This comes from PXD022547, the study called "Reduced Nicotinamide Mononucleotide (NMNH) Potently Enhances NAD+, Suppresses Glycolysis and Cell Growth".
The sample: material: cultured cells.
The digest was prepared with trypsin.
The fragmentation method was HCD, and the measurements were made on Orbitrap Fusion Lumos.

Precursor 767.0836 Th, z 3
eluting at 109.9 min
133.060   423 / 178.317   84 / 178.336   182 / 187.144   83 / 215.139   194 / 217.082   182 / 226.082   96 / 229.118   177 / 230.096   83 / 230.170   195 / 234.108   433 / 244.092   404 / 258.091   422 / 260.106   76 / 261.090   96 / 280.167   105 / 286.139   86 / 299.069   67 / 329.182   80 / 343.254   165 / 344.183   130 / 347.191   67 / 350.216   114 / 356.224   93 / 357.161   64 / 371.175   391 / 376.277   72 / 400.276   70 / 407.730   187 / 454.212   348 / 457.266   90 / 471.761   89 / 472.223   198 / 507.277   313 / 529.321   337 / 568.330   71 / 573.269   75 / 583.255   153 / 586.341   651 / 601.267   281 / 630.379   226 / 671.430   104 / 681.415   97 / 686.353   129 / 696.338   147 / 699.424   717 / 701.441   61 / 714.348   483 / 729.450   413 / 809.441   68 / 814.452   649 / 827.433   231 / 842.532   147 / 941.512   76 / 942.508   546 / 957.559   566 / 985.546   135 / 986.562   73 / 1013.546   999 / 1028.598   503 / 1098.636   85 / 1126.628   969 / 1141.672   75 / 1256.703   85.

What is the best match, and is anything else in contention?
[TMT6plex]-IGEGLDQALPC[Carbamidomethyl]LTELILTN - 0.99

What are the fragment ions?
133.060 -> y1; 234.108 -> y2; 347.191 -> y3; 343.254 -> b1; 400.276 -> b2; 529.321 -> b3; 586.341 -> b4; 699.424 -> b5; 814.452 -> b6; 942.508 -> b7; 1013.546 -> b8; 1126.628 -> b9; 217.082 -> y2-NH3; 329.182 -> y3-H2O; 568.330 -> b4-H2O; 681.415 -> b5-H2O; 671.430 -> a5; 985.546 -> a8; 1098.636 -> a9; 187.144 -> int. LT-CO; 215.139 -> int. LT; 229.118 -> int. LD; 230.096 -> int. PC[Carbamidomethyl]-CO; 244.092 -> int. DQ; 258.091 -> int. PC[Carbamidomethyl]; 286.139 -> int. GLD; 344.183 -> int. LTE; 371.175 -> int. LPC[Carbamidomethyl]; 457.266 -> int. LTEL; 472.223 -> int. PC[Carbamidomethyl]LT; 601.267 -> int. PC[Carbamidomethyl]LTE; 714.348 -> int. PC[Carbamidomethyl]LTEL; 230.170 -> whole tag

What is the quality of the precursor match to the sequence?
The computed m/z is 767.0854; the error is therefore -2.4 ppm.

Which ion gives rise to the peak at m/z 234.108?
The signal at m/z 234.108 corresponds to y2, namely the last 2 residues (TN), charge 1+.

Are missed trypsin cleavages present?
No, none.